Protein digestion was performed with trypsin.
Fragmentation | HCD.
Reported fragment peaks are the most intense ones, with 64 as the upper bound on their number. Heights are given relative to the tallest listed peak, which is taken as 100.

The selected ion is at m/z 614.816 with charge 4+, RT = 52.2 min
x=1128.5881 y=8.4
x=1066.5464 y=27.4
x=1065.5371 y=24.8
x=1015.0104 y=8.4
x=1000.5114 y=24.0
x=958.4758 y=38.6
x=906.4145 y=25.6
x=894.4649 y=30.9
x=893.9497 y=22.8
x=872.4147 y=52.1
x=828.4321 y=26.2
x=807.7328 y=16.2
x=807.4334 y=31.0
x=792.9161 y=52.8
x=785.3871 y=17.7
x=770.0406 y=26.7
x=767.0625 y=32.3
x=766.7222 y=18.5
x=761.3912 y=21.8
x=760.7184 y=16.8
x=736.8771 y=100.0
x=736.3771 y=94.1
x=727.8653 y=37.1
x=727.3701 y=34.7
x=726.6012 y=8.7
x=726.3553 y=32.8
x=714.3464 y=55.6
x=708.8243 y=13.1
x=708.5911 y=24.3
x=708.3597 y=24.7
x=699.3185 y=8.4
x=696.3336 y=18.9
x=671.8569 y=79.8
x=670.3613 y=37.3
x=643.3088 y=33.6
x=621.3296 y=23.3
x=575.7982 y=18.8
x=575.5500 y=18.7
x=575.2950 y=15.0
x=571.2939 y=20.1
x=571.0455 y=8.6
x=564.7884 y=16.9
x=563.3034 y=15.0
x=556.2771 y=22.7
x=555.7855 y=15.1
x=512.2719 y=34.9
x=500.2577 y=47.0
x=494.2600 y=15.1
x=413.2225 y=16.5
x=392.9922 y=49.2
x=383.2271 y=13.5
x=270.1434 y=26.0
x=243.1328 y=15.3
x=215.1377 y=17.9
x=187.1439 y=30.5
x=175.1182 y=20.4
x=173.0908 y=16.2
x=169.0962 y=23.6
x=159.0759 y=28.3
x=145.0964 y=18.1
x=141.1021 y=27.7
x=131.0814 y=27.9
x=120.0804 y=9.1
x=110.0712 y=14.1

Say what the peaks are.
175.12 = y1 +R, 413.22 = y3 +TH, 500.26 = y4 +S, 670.36 = y6 +GL, 785.39 = y7 +D, 1000.51 = y9 +KS, 564.79 = y10²⁺ +Q, 621.33 = y11²⁺ +L, 671.86 = y12²⁺ +T, 736.38 = y13²⁺ +E, 828.43 = y15²⁺ +AI, 958.48 = y17²⁺ +EM, 1015.01 = y18²⁺ +I, 1065.54 = y19²⁺ +T, 766.72 = y21³⁺ +PA, 575.30 = y21⁴⁺, 159.08 = b2 +AS, 872.41 = b9, 792.92 = b15²⁺, 893.95 = b17²⁺ +SD, 555.79 = y10-H2O²⁺, 556.28 = y10-NH3²⁺, 727.37 = y13-H2O²⁺, 727.87 = y13-NH3²⁺, 131.08 = a2, 141.10 = internal PA-CO, 145.10 = internal AT-CO, 169.10 = internal PA, 173.09 = internal AT, 187.14 = internal TI-CO, 215.14 = internal TI, 243.13 = internal IE, 270.14 = internal PAT, 383.23 = internal PATI, 512.27 = internal PATIE, 643.31 = internal PATIEM, 110.07 = immonium H, 575.55 = y21⁴⁺ M+1, 575.80 = y21⁴⁺ M+2, 736.88 = y13²⁺ M+1, 767.06 = y21³⁺ M+1

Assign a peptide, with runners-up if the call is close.
ASPATIEMAIETLQKSDGLSTHR [confident, 99%]